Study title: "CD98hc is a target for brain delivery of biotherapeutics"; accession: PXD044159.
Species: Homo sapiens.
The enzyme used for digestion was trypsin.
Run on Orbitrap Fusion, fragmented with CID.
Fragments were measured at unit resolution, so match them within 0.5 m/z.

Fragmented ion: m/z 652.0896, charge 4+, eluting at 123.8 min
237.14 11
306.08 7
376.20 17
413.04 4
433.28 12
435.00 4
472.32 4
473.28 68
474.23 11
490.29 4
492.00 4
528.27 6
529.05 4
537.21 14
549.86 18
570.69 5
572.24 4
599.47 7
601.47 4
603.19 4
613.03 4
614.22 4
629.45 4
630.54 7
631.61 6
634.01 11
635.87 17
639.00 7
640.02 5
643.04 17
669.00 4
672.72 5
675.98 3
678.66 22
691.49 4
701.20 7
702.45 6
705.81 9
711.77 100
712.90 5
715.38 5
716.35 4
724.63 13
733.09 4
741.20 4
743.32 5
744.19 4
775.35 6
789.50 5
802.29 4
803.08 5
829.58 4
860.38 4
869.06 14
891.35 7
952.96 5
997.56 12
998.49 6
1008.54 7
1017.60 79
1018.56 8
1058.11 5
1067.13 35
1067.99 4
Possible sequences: {"LNDGHFM[+15.9949]PVLGFGTYAPAEVPK[+229.1629]": "70%", "LNDGHFMP[+15.9949]VLGFGTYAPAEVPK[+229.1629]": "30%"}
Neutral mass: 2604.329 Da
Peaks accounted for, assuming the first: y1 376.20, y2 473.28, y2(2+) 237.14, y3 572.24, b5 537.21, b10(2+) 570.69, b12(2+) 672.72, b16(2+) 869.06, b19(2+) 1017.60, b20(2+) 1067.13, y2 isotope 474.23